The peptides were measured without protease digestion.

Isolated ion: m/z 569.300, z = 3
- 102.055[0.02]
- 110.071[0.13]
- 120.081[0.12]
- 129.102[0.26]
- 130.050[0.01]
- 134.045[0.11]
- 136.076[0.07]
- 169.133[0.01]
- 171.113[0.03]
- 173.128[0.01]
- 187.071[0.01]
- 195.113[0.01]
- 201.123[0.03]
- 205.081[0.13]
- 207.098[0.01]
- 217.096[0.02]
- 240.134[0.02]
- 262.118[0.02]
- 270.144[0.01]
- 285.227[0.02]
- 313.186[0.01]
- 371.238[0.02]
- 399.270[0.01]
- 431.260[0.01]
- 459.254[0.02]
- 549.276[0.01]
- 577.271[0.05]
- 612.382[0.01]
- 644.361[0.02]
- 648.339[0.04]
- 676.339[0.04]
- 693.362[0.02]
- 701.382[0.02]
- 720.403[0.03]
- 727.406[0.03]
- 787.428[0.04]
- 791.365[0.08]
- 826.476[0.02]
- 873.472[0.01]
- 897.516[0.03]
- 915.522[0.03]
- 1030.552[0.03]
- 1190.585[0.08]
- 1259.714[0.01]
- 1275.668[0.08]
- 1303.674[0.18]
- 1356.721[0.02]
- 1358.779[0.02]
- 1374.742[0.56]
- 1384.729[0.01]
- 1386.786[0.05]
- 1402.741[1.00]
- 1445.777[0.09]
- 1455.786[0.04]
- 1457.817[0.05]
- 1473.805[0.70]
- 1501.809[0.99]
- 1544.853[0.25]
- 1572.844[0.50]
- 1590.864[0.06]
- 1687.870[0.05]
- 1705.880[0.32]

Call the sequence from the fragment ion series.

Converting the precursor at m/z 569.300 (3+) to neutral mass gives 1704.878 Da.

y series | from C-terminus | start H2O + H+ (19.018):
y1 134.045: +115.027 = D
y2 205.081: +71.036 = A
y? 787.428: +582.347 = a gap of unknown composition
y? 915.522: +128.094 = K
y? 1030.552: +115.030 = D
y? 1590.864: +560.312 = a gap of unknown composition
The gap from the last y ion to the whole peptide (MH+) is 115.02, which corresponds to D

b ladder (N-terminus first), start = proton (1.007):
b? 577.271: +576.264 = a gap of unknown composition
b? 676.339: +99.068 = V
b? 791.365: +115.026 = D
b? 1190.585: +399.220 = a gap of unknown composition
b? 1303.674: +113.089 = L/I
b? 1402.741: +99.067 = V
b? 1501.809: +99.068 = V
b? 1572.844: +71.035 = A
From the last b ion to the whole peptide (MH+, less water): 115.03 = D

The complement of y 1590.864 lies 461.24 from b 577.271: a gap of unknown composition
The complement of y 787.428 lies 271.12 from b 1190.585: tentatively D + R, order unknown

From these steps alone: D[461.24]VDK[271.12]LVVAD. L stands for leucine or isoleucine, which have the same mass.

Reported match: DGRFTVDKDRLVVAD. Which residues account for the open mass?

The gap of 461.24 is GRFT, calculated 461.239.
The gap of 271.12 is DR, calculated 271.128.
The peptide's calculated mass is 1704.879 Da.

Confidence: 0.99
Assigned peaks: 120.08 (imm. F), 134.05 (y1), 171.11 (int. VA), 173.13 (int. TV-28), 187.07 (y2-18), 201.12 (int. TV), 205.08 (y2), 549.28 (a5), 577.27 (b5), 676.34 (b6), 693.36 (b12-17^2+), 787.43 (y7), 791.37 (b7), 897.52 (y8-18), 915.52 (y8), 1030.55 (y9), 1190.59 (b10), 1303.67 (b11), 1374.74 (a12), 1384.73 (b12-18), 1402.74 (b12), 1473.81 (a13), 1501.81 (b13), 1544.85 (a14), 1572.84 (b14), 1590.86 (y14), 1705.88 (prec)